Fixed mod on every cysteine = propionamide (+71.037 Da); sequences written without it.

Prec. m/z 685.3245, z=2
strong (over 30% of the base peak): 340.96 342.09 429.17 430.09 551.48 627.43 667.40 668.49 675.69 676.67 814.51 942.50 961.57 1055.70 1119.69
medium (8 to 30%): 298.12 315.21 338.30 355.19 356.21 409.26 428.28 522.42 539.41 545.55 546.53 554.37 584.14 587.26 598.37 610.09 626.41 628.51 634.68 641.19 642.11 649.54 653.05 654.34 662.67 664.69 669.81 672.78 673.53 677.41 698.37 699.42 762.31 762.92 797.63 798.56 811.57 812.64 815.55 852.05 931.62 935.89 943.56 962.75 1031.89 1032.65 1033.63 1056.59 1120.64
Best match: YSSAFEYLAYR
Reliability: 0.99
Elemental formula: C65H88N14O19
Mass error: -0.4 ppm
Share of listed intensity explained: 28%
Precursor neutral mass: 1368.634 Da
Assigned peaks:
y2 or b3 338.30
b4 or y3 409.26
y4 522.42
b6-H2O 667.40
prec-H2O(2+) 676.67
y6 814.51
y6+i 815.55
y7 961.57
y7+i 962.75
y8 1032.65
y8+i 1033.63
y9 1119.69
y9+i 1120.64

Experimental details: Sample conditions: run type: fraction series; organism: Methanosaeta and Candidatus Velamenicoccus archaeovorus (enrichment culture); material: cells; medium: methanogenic medium with limonene as carbon source; fraction: gel slice 01. Enzyme used for proteolysis: trypsin. Acquired on LTQ Orbitrap Velos with CID. The fragment scans are low resolution (about ±0.5 m/z).